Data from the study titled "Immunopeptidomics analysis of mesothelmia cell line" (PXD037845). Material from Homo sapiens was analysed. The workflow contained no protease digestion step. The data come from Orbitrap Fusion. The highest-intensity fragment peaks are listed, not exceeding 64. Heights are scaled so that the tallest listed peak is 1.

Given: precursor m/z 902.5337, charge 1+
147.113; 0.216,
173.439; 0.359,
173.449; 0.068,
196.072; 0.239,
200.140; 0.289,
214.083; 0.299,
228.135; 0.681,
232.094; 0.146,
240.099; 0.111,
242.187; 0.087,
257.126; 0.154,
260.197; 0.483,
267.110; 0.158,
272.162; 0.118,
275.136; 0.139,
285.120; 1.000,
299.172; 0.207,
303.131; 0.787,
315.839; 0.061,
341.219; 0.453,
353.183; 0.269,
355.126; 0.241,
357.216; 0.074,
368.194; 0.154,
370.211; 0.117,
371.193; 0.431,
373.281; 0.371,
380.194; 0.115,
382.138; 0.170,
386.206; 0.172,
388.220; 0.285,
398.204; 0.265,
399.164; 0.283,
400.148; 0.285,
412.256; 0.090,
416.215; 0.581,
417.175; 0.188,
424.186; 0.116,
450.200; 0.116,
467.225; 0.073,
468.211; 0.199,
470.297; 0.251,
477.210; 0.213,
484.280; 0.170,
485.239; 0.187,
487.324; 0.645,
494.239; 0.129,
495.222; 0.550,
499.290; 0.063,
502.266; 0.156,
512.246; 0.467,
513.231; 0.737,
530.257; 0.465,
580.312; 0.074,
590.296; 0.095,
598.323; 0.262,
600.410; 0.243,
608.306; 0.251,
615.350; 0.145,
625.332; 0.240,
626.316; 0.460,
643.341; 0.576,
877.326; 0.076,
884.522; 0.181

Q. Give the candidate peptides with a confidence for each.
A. GSSAINILK (confidence 99%)

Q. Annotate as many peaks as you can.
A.
y1 147.113
int. IN-CO 200.140
int. IN 228.135
b3 232.094
y2-H2O 242.187
y2 260.197
int. SAI 272.162
a4 275.136
b4-H2O 285.120
int. AIN 299.172
b4 303.131
int. INI 341.219
y3 373.281
int. SAIN 386.206
a5 388.220
b5-H2O 398.204
int. AINI 412.256
b5 416.215
y4-NH3 470.297
y4 487.324
a6 502.266
b6-H2O 512.246
b6-NH3 513.231
b6 530.257
y5 600.410
a7 615.350
b7-H2O 625.332
b7-NH3 626.316
b7 643.341
prec-H2O 884.522

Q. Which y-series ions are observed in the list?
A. y1, y2, y3, y4 and y5.

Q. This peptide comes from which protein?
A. Ankyrin repeat domain-containing protein 11 (ANKRD11, Q6UB99), residues 1449 to 1457.

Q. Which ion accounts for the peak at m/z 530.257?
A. The peak at m/z 530.257 is b6: the first 6 residues (GSSAIN), charge 1+.